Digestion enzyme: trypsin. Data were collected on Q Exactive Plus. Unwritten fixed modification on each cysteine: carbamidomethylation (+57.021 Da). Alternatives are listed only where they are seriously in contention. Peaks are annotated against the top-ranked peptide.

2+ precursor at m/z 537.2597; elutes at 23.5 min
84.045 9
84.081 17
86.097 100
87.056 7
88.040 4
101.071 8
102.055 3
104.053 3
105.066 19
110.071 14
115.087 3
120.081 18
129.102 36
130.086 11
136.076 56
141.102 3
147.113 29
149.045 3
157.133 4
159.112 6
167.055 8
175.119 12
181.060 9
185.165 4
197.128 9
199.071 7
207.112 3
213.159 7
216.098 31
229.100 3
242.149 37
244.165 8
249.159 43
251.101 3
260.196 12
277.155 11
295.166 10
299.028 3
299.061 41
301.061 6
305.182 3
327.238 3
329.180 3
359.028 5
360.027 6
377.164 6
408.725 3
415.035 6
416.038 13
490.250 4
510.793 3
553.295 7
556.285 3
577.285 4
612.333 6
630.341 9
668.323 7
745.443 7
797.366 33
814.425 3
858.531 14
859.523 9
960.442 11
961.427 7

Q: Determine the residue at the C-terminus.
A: Lysine, i.e. K.

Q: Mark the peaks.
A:
- 147.113: y(1) +K
- 305.182: y(3) +AS
- 553.295: y(5) +FT
- 668.323: y(6) +D
- 797.366: y(7) +E
- 277.155: b(2) +LY
- 129.102: y(1)-H2O
- 130.086: y(1)-NH3
- 249.159: a(2)
- 84.045: Imm-E-H2O
- 84.081: Imm-K-NH3
- 86.097: Imm-L/I
- 88.040: Imm-D
- 102.055: Imm-E
- 120.081: Imm-F
- 136.076: Imm-Y

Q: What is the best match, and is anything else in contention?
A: LYEDFTASK 99%

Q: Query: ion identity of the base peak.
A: m/z 86.097 is identified as Imm-L/I, representing the immonium ion of leucine or isoleucine.

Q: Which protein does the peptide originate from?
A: Uncharacterized protein (NEZAVI_LOCUS11063, A0A9P0MSZ7), residues 187 to 195.